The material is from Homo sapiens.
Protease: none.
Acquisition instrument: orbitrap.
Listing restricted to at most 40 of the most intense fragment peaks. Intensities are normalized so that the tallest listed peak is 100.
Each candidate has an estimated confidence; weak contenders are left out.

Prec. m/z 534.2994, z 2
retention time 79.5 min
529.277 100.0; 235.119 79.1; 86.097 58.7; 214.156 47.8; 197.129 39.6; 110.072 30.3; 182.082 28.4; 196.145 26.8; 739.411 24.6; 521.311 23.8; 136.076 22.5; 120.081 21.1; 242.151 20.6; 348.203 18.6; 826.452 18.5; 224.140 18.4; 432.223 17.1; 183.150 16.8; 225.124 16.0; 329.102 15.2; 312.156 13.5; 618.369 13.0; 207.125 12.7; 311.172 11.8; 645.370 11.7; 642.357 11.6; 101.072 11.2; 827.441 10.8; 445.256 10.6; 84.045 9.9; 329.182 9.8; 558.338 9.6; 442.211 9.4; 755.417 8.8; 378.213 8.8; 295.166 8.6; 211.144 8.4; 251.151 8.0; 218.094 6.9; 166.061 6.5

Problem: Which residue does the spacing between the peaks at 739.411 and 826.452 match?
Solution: The difference is 87.041, which corresponds to serine (S), residue mass 87.032.

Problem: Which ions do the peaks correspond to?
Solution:
182.08  y1 +Y
295.17  y2 +L
432.22  y3 +H
529.28  y4 +P
642.36  y5 +L
739.41  y6 +P
826.45  y7 +S
242.15  b2 +QL
329.18  b3 +S
224.14  b2-H2O
225.12  b2-NH3
311.17  b3-H2O
312.16  b3-NH3
521.31  b5-H2O
618.37  b6-H2O
755.42  b7-H2O
378.21  b7-H2O 2+
101.07  a1
214.16  a2
183.15  internal PL-CO
207.13  internal PH-CO
211.14  internal PL
235.12  internal PH
251.15  internal HL
348.20  internal LPH
445.26  internal PLPH
558.34  internal PLPHL
84.05  immonium Q-NH3
86.10  immonium L/I
110.07  immonium H
136.08  immonium Y

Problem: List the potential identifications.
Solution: QLSPLPHLY
Probability: 99%

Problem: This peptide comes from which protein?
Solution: Protein furry homolog-like (FRYL, O94915), residues 1256 to 1264.